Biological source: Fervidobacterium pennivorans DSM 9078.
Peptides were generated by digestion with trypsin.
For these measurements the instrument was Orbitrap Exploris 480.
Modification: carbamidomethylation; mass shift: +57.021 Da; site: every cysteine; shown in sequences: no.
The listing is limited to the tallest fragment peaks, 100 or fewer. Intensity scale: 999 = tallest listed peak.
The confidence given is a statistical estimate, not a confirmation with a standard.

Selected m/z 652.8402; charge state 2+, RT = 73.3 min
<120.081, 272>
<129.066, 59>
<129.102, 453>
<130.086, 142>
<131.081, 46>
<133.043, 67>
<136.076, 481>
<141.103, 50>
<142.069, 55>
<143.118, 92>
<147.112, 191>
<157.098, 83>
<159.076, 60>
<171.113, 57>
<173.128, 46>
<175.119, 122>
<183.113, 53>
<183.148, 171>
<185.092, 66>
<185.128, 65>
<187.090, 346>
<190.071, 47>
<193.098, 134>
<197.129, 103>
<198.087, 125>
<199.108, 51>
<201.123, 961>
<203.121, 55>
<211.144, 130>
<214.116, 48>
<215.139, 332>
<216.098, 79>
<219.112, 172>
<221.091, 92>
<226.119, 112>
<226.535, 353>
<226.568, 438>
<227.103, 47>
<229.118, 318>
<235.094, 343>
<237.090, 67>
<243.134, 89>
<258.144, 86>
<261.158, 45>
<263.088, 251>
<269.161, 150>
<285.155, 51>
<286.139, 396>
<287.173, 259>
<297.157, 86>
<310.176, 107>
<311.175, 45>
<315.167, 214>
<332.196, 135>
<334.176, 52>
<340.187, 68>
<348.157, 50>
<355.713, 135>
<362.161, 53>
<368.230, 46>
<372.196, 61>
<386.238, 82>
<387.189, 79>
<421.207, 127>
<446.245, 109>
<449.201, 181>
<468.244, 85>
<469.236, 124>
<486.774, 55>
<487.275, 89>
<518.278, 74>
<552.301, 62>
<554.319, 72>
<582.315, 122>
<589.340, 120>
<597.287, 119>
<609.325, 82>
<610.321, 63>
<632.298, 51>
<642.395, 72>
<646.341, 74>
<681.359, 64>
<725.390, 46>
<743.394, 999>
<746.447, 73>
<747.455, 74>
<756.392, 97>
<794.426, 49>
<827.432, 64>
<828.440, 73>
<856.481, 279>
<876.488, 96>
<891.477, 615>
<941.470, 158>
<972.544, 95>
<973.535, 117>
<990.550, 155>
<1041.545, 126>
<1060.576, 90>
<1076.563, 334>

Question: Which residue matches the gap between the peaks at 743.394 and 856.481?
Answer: The two peaks differ by 113.087; this matches leucine or isoleucine (L/I), residue mass 113.084.

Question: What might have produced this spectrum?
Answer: DIGYLPGALEEK (confident)

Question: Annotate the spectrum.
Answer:
129.102,y1-H2O
130.086,y1-NH3
136.076,immonium Y
147.112,y1
201.123,a2
226.119,int(PGA)
229.118,b2
258.144,a3
286.139,b3
334.176,int(IGY)
372.196,y7 2+
387.189,y3-H2O
421.207,a4
449.201,b4
468.244,int(PGALE)
518.278,y4
597.287,int(PGALEE)
646.341,y6
725.390,y7-H2O
743.394,y7
856.481,y8
1076.563,y10
Apparently also in the isolation window: GTGVVPLEELYK, 2+, precursor 652.86. Ions: b2 159.076, b3 216.098, y2 310.176, b4 315.167, y4 552.301, y6 794.426, y7 891.477, y8 990.550